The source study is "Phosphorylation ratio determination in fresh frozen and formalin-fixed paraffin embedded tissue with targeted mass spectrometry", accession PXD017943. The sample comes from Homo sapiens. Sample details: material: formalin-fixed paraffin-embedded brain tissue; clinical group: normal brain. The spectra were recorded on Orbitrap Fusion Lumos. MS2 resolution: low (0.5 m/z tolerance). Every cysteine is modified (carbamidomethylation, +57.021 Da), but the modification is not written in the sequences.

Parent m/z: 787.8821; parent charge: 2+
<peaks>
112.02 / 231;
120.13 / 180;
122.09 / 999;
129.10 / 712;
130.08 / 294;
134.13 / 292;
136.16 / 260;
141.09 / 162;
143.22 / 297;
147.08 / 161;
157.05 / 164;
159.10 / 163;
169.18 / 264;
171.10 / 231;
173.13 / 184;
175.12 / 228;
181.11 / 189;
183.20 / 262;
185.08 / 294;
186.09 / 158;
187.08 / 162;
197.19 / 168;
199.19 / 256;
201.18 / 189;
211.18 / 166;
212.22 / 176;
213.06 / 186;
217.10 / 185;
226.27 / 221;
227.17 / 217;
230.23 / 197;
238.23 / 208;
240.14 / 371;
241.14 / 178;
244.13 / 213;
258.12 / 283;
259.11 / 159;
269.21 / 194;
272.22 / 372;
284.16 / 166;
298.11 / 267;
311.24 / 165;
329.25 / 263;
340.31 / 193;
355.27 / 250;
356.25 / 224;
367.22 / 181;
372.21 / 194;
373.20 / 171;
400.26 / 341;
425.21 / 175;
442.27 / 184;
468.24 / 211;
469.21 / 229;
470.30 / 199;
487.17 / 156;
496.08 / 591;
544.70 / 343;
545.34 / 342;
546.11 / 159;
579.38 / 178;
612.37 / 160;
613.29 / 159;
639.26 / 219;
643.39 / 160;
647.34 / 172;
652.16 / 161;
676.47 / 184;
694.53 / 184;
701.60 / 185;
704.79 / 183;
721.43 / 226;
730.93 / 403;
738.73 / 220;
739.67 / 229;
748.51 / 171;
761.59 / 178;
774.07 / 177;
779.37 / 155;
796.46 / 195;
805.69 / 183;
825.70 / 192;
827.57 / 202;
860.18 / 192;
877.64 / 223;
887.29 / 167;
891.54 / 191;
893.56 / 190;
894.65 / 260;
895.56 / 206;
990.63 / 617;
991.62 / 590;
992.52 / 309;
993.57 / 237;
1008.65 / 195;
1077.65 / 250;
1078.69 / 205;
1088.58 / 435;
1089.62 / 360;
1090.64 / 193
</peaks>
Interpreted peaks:
- a2, 143.22
- b2, 171.10
- y1, 175.12
- a3, 230.23
- b3-H2O, 240.14
- b3, 258.12
- y2, 272.22
- b4-H2O, 311.24
- b4, 329.25
- y4 or b5, 400.26
- b6-H2O, 469.21
- y10-H3PO4++ or y9++, 496.08
- y10++, 544.70
- y6-H3PO4, 612.37
- y8-H3PO4, 796.46
- y9-H3PO4, 893.56
- y10-H3PO4, 990.63
- y11-H3PO4 or b12-H3PO4, 1077.65
- y10, 1088.58
- y10 iso1, 1089.62
Match: GLSAASPPLAET[+79.9663]GAPR 0.99
Explained intensity: 25%; Bonds covered: 6 of 15; Order not fixed by the main ion series: G1-L2, A5-S6, P7-A14